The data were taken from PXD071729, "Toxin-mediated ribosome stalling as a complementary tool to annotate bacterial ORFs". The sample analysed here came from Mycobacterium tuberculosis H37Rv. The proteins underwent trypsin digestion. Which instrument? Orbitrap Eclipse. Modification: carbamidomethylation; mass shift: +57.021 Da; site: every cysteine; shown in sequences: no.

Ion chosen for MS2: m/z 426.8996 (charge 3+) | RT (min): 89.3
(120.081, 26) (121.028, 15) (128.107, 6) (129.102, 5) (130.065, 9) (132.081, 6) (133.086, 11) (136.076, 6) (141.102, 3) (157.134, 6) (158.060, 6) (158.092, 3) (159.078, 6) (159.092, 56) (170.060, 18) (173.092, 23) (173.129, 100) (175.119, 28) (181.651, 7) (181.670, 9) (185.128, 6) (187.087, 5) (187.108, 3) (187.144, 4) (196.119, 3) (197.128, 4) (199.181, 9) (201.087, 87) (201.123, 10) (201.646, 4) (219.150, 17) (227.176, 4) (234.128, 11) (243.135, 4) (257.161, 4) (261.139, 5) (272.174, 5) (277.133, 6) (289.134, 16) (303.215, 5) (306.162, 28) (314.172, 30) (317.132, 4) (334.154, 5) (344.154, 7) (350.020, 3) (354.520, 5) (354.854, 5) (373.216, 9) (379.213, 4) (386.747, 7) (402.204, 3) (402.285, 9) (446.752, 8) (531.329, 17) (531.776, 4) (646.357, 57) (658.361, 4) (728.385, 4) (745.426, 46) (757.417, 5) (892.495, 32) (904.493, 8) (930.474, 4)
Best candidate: SLWFVDEVKR
Probability: 0.99
Share of listed intensity explained: 48% | Neutral mass: 1277.677 Da
Ions assigned:
173.13 → a2+
646.36 → y5+
159.09 → imm. W
745.43 → y6+
892.50 → y7+
175.12 → y1+
120.08 → imm. F
531.33 → y4+
201.12 → b2+
402.29 → y3+
373.22 → y6++
446.75 → y7++
303.22 → y2+
257.16 → y4-H2O++
201.65 → y3++
158.09 → y1-NH3+